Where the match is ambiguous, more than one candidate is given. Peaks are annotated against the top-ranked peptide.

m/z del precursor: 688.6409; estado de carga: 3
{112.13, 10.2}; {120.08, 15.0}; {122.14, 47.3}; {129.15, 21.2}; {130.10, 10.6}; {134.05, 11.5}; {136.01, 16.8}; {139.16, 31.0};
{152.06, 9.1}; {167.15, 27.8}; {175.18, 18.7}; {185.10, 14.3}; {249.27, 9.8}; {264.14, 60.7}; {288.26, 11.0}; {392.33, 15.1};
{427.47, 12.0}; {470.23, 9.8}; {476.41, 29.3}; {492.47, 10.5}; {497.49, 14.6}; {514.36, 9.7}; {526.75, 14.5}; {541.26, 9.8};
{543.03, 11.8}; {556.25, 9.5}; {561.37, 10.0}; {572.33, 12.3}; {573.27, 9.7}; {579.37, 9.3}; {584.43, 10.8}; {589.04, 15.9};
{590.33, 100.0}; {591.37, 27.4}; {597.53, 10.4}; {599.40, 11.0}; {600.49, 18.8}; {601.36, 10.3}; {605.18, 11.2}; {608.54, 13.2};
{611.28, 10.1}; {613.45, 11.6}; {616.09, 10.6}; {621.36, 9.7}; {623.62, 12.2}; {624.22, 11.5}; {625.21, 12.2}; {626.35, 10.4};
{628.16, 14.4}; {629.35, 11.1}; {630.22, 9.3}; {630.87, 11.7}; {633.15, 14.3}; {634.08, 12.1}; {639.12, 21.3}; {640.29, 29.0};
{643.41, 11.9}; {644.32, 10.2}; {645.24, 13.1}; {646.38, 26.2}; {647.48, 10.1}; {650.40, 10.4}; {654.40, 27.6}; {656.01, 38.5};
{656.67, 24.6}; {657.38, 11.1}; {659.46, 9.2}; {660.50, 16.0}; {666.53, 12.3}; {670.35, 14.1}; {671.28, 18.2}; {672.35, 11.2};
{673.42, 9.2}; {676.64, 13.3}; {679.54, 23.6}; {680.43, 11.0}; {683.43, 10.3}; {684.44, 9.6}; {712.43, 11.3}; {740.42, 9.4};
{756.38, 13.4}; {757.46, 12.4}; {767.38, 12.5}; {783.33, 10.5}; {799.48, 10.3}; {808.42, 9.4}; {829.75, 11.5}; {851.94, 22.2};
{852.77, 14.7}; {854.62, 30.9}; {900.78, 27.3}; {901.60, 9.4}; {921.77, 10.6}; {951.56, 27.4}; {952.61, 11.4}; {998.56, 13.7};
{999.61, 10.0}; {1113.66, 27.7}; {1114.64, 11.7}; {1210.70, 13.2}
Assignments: 175.18 -> y1 +R, 646.38 -> y5, 854.62 -> y7 +AH, 951.56 -> y8 +P, 526.75 -> y9^2+ +T, 600.49 -> y10^2+ +F, 808.42 -> y14^2+, 851.94 -> y15^2+ +S, 900.78 -> y16^2+ +P, 167.15 -> b2-H3PO4, 264.14 -> b3-H3PO4, 656.01 -> p-H3PO4^3+, 120.08 -> imm F, 647.48 -> y5 iso1, 952.61 -> y8 iso1
Candidate: S(+79.97)PPSSSEIFTPAHEENVR
Probability: 55%
Alternative assignments: SPPSSSEIFT(+79.97)PAHEENVR, 30%
Localization is not certain.
Protein match: Mapk-regulated corepressor-interacting protein 1 (MCRIP1, C9JLW8); Location: 21-38; Organism: Homo sapiens

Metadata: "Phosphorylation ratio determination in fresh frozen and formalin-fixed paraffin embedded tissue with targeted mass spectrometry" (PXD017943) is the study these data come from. The sample was obtained from Homo sapiens. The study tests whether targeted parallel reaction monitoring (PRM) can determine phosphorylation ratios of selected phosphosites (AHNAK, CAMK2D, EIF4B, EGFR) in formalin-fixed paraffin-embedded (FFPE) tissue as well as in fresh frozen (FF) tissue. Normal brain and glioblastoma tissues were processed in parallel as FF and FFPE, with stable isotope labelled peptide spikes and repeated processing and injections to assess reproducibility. Recorded for this sample: material: formalin-fixed paraffin-embedded brain tissue; clinical group: normal brain. MS/MS acquired on Orbitrap Fusion Lumos. MS2 resolution: low (0.5 m/z tolerance).